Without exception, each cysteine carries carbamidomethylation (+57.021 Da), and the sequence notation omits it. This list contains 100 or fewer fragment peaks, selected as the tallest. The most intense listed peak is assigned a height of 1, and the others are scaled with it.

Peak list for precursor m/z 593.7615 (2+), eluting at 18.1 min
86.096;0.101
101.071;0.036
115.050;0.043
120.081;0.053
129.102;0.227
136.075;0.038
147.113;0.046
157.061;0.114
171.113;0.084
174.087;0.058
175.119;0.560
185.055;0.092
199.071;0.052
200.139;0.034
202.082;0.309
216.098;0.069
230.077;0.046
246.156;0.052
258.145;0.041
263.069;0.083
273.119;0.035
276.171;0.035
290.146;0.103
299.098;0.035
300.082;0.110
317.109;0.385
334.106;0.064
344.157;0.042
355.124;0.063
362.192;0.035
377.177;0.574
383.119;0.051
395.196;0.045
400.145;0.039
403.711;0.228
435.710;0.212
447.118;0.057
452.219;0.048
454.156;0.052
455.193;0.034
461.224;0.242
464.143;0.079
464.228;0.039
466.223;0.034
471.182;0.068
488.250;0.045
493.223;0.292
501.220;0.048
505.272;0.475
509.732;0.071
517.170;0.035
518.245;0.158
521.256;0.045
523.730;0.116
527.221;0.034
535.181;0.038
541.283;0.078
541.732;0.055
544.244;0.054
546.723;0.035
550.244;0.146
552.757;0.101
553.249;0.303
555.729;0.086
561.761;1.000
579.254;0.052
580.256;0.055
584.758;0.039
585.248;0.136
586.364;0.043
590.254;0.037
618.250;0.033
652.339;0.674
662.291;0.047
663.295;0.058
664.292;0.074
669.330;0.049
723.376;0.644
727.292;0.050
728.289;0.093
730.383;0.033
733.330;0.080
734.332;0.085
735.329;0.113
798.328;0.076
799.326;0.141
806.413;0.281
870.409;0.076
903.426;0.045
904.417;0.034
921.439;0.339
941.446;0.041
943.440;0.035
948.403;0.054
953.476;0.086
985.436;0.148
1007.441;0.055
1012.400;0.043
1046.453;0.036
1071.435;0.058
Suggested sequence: SNDM(ox)AFKSDR, 99%
Modifications: oxidation on M4 | Molecular formula: C47H75N15O19S | Monoisotopic mass: 1185.5084 Da | Error: +0.0 ppm | Intensity explained: 68% | Bonds covered: 9 of 9 | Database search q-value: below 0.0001 | Residues the ladder does not order: none
Fragment ions: [(120.08, "immonium F"), (174.09, "a2+"), (175.12, "y1+"), (185.06, "b2-NH3+"), (202.08, "b2+"), (230.08, "int ND"), (263.07, "int DM(ox)"), (273.12, "y2-NH3+"), (276.17, "int FK"), (290.15, "y2+"), (299.10, "b3-H2O+"), (300.08, "b3-NH3+"), (317.11, "b3+"), (334.11, "int DM(ox)A"), (362.19, "y6++"), (377.18, "y3+"), (400.15, "b4-CH4SO+"), (403.71, "y7-CH4SO++"), (435.71, "y7++"), (447.12, "b4-NH3+"), (461.22, "y8-CH4SO++"), (464.14, "b4+"), (471.18, "b5-CH4SO+"), (488.25, "y4-NH3+"), (493.22, "y8++"), (505.27, "y4+"), (517.17, "b5-H2O+"), (518.25, "y9-CH4SO++"), (535.18, "b5+"), (541.73, "y9-NH3++"), (550.24, "y9++"), (561.76, "p-CH4SO++"), (584.76, "p-H2O++"), (585.25, "p-NH3++"), (618.25, "b6-CH4SO+"), (652.34, "y5+"), (723.38, "y6+"), (806.41, "y7-CH4SO+"), (870.41, "y7+"), (921.44, "y8-CH4SO+"), (948.40, "b9-CH4SO+"), (985.44, "y8+"), (1012.40, "b9+")]

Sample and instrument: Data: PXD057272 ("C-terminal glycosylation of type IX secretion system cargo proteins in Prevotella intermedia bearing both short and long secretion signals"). The sample was prepared from Prevotella intermedia ATCC 25611 = DSM 20706. Digestion: trypsin. Spectrometer: Orbitrap Fusion Lumos.